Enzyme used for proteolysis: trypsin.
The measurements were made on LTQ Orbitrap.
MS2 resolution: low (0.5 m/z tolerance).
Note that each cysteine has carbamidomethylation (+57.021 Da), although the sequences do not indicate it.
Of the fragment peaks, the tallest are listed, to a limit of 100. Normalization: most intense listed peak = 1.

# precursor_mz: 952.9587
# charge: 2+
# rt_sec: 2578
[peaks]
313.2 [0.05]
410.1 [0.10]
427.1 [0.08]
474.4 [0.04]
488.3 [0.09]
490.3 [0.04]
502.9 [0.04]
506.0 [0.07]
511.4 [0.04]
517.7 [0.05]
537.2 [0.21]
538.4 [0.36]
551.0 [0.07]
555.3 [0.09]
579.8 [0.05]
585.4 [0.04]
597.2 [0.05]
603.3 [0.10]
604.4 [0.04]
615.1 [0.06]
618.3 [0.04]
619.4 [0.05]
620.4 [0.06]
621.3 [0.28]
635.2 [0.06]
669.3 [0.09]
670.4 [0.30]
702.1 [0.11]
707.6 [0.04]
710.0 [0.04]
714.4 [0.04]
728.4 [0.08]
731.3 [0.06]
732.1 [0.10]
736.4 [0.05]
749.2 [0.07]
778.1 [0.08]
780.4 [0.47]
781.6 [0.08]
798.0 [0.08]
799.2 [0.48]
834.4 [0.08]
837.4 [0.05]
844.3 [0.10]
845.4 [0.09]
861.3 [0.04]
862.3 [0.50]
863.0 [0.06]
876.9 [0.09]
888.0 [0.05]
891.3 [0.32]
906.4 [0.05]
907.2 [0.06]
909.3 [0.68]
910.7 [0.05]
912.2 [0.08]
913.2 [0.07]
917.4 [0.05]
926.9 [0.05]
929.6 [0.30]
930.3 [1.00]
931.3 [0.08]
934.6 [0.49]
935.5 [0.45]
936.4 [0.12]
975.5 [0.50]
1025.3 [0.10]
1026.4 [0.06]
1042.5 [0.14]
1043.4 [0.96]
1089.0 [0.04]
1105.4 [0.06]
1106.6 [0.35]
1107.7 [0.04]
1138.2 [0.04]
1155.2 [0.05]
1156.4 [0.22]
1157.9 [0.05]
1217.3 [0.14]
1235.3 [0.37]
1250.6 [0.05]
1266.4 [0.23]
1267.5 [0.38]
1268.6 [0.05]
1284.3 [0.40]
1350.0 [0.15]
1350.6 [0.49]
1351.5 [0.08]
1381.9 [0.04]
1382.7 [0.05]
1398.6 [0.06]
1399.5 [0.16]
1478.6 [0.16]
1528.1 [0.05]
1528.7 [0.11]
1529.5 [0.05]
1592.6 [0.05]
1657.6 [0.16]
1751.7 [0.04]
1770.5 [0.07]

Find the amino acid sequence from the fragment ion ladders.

A precursor at m/z 952.9587 with charge 2+ means a neutral mass of 1903.903 Da.

y ions read from the C-terminal end; the starting point is water plus a proton (19.018):
y2 313.2: +294.2 = maybe F + F, or F + M(+15.99), or M + Y, or M(+15.99) + M(+15.99); order not shown
y3 427.1: +113.9 = N
y4 555.3: +128.2 = K/Q
y6 799.2: +243.9 = maybe D + E, or F + P, or L/I + M, or M(+15.99) + P; order not shown
y7 930.3: +131.1 = M
y8 1043.4: +113.1 = L/I
y9 1156.4: +113.0 = L/I
y10 1284.3: +127.9 = K/Q
y11 1399.5: +115.2 = D
y12 1528.7: +129.2 = E
y13 1657.6: +128.9 = E
Step from the final y ion to the whole peptide (MH+): 247.3 = maybe C(+57.02) + S; order not shown

b series | from N-terminus | start H+ (1.007):
b? 621.3: +620.3 = an unread stretch
b? 749.2: +127.9 = K/Q
b? 862.3: +113.1 = L/I
b? 975.5: +113.2 = L/I
b? 1106.6: +131.1 = M
b? 1350.6: +244.0 = maybe D + E, or F + P, or L/I + M, or M(+15.99) + P; order not shown
b? 1478.6: +128.0 = K/Q
b? 1592.6: +114.0 = N
From the end of the b ladder to the whole peptide (MH+, less water): 294.3 = maybe F + F, or F + M(+15.99), or M + Y, or M(+15.99) + M(+15.99); order not shown

What the steps support is (247.3 Da)EED(K/Q)LLM(244.0 Da)(K/Q)N(294.2 Da); they leave the rest open. L = Leu or Ile.

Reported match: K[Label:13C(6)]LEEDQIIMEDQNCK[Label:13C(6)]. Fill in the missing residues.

247.3 Da is K[Label:13C(6)]L, whose residues add up to 247.199.
244.0 Da is ED, whose residues add up to 244.070.
294.2 Da is C[Carbamidomethyl]K[Label:13C(6)], whose residues add up to 294.146.
Calculated mass 1903.906 Da; observed 1903.903 Da.

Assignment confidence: 99%
Fragment ions: 313.2 [y2], 410.1 [y3-NH3], 427.1 [y3], 488.3 [b8++ or b4-H2O], 537.2 [y4-H2O], 555.3 [y4], 603.3 [b5-H2O], 604.4 [b5-H2O M+1], 621.3 [b5], 731.3 [b6-H2O], 732.1 [b6-NH3], 749.2 [b6], 799.2 [y6], 844.3 [b7-H2O], 862.3 [b7], 876.9 [b14++ or y14-H2O++], 912.2 [y7-H2O], 930.3 [y7], 931.3 [y7 M+1], 975.5 [b8], 1025.3 [y8-H2O], 1043.4 [y8], 1106.6 [b9], 1107.7 [b9 M+1], 1156.4 [y9], 1266.4 [y10-H2O], 1267.5 [y10-NH3], 1268.6 [y10-NH3 M+1], 1284.3 [y10], 1350.6 [b11], 1351.5 [b11 M+1], 1399.5 [y11], 1478.6 [b12], 1528.7 [y12], 1592.6 [b13], 1657.6 [y13]